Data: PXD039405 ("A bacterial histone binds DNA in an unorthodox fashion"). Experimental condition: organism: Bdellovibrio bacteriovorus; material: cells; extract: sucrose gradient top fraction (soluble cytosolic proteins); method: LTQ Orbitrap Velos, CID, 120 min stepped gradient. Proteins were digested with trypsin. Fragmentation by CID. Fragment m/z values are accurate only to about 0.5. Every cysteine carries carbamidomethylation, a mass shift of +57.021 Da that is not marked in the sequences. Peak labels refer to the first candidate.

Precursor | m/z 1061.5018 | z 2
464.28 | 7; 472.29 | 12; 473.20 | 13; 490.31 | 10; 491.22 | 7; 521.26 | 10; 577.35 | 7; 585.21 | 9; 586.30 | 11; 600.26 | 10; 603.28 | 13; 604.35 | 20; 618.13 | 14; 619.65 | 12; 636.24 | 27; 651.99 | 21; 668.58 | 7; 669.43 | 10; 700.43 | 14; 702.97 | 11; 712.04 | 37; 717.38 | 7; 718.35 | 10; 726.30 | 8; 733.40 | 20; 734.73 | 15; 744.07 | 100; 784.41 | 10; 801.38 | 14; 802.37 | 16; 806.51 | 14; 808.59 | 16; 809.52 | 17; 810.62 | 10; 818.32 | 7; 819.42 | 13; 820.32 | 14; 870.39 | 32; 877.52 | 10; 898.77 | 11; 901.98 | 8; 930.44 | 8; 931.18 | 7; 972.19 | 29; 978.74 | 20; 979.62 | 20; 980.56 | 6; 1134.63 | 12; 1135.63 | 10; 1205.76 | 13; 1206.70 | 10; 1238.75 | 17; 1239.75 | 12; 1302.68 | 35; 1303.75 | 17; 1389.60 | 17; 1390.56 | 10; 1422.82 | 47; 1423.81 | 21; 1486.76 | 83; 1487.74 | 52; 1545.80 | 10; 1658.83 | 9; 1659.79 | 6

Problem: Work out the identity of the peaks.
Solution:
ion	m/z
y14^2+	744.07
y14	1486.76
y14 isotope	1487.74
y12	1302.68
y8	870.39
b7	636.24
y12^2+	651.99
y7	733.40
b14	1389.60
y12 isotope	1303.75
b9-H2O	802.37
b7-H2O	618.13
b9	820.32
y15^2+	801.38
y11^2+	603.28
y11	1205.76
b14 isotope	1390.56
b16	1545.80
b6	521.26
y11 isotope	1206.70
y16	1658.83
y19^2+	930.44
y18^2+	901.98
y4	464.28
y5	577.35
y16 isotope	1659.79

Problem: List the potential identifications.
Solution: DFGGSGDPSPYTAHGVLM(ox)GIK
Assignment confidence: 99%

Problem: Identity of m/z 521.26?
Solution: It is b6 at m/z 521.26: the first 6 residues (DFGGSG), charge 1+.

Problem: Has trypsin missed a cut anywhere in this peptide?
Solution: There are none.

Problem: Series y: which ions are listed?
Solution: y4, y5, y7, y8, y11, y12, y14, y15, y16, y18 and y19.

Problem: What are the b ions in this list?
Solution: b6, b7, b9, b14 and b16.